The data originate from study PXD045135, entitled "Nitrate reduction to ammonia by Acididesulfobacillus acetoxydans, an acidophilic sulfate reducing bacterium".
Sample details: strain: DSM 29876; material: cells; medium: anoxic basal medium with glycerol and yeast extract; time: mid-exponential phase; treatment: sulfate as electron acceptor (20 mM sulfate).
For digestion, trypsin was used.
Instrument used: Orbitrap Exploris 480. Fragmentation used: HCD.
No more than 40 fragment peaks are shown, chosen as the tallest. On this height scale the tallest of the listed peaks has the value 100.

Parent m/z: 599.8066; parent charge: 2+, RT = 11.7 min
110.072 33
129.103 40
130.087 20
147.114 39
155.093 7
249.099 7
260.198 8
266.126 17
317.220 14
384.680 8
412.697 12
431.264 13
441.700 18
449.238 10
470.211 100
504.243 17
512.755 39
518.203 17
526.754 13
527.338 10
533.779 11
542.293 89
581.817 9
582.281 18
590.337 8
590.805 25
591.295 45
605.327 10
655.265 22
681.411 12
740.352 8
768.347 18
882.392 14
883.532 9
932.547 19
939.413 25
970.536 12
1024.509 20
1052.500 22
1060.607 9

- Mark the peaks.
  110.072 = immonium H, 129.103 = y1-H2O+, 130.087 = y1-NH3+, 147.114 = y1+, 260.198 = y2+, 317.220 = y3+, 384.680 = b6++, 431.264 = y4+, 441.700 = b7++, 470.211 = b8++, 518.203 = b4+, 526.754 = b9++, 533.779 = y9-NH3++, 542.293 = y9++, 590.805 = prec-H2O++, 591.295 = prec-NH3++, 655.265 = b5+, 681.411 = y6+, 740.352 = a6+, 768.347 = b6+, 882.392 = b7+, 939.413 = b8+, 1024.509 = a9+, 1052.500 = b9+

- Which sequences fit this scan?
  DMRDHLNGIK, 99%
Further peaks fit a co-eluting peptide: HQTLLGVTGSGK/2 at m/z 599.34, with 266.126 = b2+, 449.238 = y5+, 605.327 = y7+, 932.547 = y10+, 1060.607 = y11+